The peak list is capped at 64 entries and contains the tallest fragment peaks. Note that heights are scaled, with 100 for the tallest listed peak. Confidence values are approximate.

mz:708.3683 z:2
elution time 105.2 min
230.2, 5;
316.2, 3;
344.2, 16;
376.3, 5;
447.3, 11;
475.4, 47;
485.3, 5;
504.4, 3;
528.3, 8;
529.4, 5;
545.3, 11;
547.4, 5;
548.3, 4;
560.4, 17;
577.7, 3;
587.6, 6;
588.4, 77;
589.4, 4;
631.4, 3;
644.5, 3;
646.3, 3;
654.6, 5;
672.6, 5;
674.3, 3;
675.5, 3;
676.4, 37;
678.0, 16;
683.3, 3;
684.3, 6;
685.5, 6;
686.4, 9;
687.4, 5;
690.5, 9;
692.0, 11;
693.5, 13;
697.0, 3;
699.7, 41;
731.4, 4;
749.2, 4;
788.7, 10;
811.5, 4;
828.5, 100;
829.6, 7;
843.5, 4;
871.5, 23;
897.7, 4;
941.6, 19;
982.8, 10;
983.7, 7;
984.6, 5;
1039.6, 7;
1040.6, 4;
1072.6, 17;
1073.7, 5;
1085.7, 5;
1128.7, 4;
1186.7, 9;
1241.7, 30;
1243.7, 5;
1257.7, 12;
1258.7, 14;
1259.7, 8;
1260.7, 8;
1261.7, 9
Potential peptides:
1. [TMT6plex]-NMIPWPASDR (99%)
Mods: a TMT 6/10/11-plex tag on the N-terminus; Formula: C60[13C]4H99N16[15N]O17S; Precursor error: -0.7 ppm; Explained intensity: 60%; Bonds covered: 7 of 9; Species: Homo sapiens
Fragment annotation:
230.2, 5 <unassigned>;
316.2, 3 <a1>;
344.2, 16 <b1>;
376.3, 5 <unassigned>;
447.3, 11 <a2>;
475.4, 47 <b2>;
485.3, 5 <unassigned>;
504.4, 3 <unassigned>;
528.3, 8 <unassigned>;
529.4, 5 <unassigned>;
545.3, 11 <y5>;
547.4, 5 <unassigned>;
548.3, 4 <unassigned>;
560.4, 17 <a3>;
577.7, 3 <unassigned>;
587.6, 6 <unassigned>;
588.4, 77 <b3>;
589.4, 4 <b3 isotope>;
631.4, 3 <unassigned>;
644.5, 3 <unassigned>;
646.3, 3 <unassigned>;
654.6, 5 <unassigned>;
672.6, 5 <unassigned>;
674.3, 3 <unassigned>;
675.5, 3 <unassigned>;
676.4, 37 <unassigned>;
678.0, 16 <unassigned>;
683.3, 3 <unassigned>;
684.3, 6 <unassigned>;
685.5, 6 <b4>;
686.4, 9 <unassigned>;
687.4, 5 <unassigned>;
690.5, 9 <unassigned>;
692.0, 11 <unassigned>;
693.5, 13 <unassigned>;
697.0, 3 <unassigned>;
699.7, 41 <precursor-H2O++>;
731.4, 4 <y6>;
749.2, 4 <unassigned>;
788.7, 10 <unassigned>;
811.5, 4 <y7-NH3>;
828.5, 100 <y7>;
829.6, 7 <y7 isotope>;
843.5, 4 <unassigned>;
871.5, 23 <b5>;
897.7, 4 <unassigned>;
941.6, 19 <y8>;
982.8, 10 <unassigned>;
983.7, 7 <unassigned>;
984.6, 5 <unassigned>;
1039.6, 7 <b7>;
1040.6, 4 <b7 isotope>;
1072.6, 17 <y9>;
1073.7, 5 <y9 isotope>;
1085.7, 5 <unassigned>;
1128.7, 4 <unassigned>;
1186.7, 9 <unassigned>;
1241.7, 30 <b9>;
1243.7, 5 <unassigned>;
1257.7, 12 <unassigned>;
1258.7, 14 <unassigned>;
1259.7, 8 <unassigned>;
1260.7, 8 <unassigned>;
1261.7, 9 <unassigned>

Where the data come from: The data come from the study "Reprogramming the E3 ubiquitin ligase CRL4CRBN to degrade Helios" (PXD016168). The sample analysed here came from Homo sapiens. Recorded for this sample: run type: fraction series; strain: Jurkat; material: cells; health: T-cell acute lymphoblastic leukemia cell line; time: 4 hours; tmt channels: vehicle (DMSO) x3, ALV1 1 µM, ALV2 1 µM; fraction: 16. Proteins were digested with trypsin. Which instrument and fragmentation? Orbitrap Fusion Lumos and CID. MS2 resolution: low (0.5 m/z tolerance).